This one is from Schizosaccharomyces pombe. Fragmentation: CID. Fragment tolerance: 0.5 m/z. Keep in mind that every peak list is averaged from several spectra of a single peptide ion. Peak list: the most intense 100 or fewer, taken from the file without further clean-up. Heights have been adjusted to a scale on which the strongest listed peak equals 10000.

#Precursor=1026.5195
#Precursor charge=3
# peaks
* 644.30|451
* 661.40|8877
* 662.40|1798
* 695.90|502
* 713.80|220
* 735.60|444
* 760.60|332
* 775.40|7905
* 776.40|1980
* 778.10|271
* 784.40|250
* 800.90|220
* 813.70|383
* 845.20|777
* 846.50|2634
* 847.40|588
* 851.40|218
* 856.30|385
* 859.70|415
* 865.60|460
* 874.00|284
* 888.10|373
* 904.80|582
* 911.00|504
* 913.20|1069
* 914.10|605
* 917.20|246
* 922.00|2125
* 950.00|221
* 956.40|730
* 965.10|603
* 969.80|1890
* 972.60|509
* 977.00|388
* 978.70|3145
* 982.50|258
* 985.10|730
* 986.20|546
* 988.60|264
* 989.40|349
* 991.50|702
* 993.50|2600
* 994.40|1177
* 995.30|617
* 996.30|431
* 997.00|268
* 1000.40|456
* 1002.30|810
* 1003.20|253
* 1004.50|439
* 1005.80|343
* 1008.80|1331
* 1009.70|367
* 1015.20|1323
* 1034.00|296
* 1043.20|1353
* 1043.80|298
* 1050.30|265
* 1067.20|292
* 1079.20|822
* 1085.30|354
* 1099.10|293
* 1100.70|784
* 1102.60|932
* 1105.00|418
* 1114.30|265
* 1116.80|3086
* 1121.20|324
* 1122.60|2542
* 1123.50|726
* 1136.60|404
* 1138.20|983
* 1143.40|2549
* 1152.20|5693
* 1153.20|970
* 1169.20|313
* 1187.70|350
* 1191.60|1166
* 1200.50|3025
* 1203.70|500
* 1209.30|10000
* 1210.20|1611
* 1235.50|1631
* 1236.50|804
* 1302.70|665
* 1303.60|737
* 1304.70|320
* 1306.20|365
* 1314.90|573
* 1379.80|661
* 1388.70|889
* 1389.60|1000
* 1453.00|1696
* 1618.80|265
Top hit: VPHIQQGVLQSDSPNELLEFANPNFQR
Confidence: firm
Modifications: none
Elemental formula: C136H209N39O43
Monoisotopic mass: 3076.5366 Da
From protein: Heat shock factor protein (hsf1, Q02953)
Residues: 116-142
Taxon: Schizosaccharomyces pombe
Stretches of unproven order: V1-L9, P14-E16, P23-R27
Assigned peaks: 661.40 = y5; 775.40 = y6; 846.50 = y7; 993.50 = y8; 1122.60 = y9; 1235.50 = y10; 972.60 = b9; 1100.70 = b10; 1187.70 = b11; 1302.70 = b12; 1389.60 = b13; 865.60 = b16++; 922.00 = b17++; 978.70 = b18++; 1043.20 = b19++; 1116.80 = b20++; 1152.20 = b21++; 1209.30 = b22++; 913.20 = b17-H2O++; 969.80 = b18-H2O++; 1200.50 = b22-H2O++ or b22-NH3++; 662.40 = y5 13C; 776.40 = y6 13C; 847.40 = y7 13C; 994.40 = y8 13C; 1123.50 = y9 13C; 1236.50 = y10 13C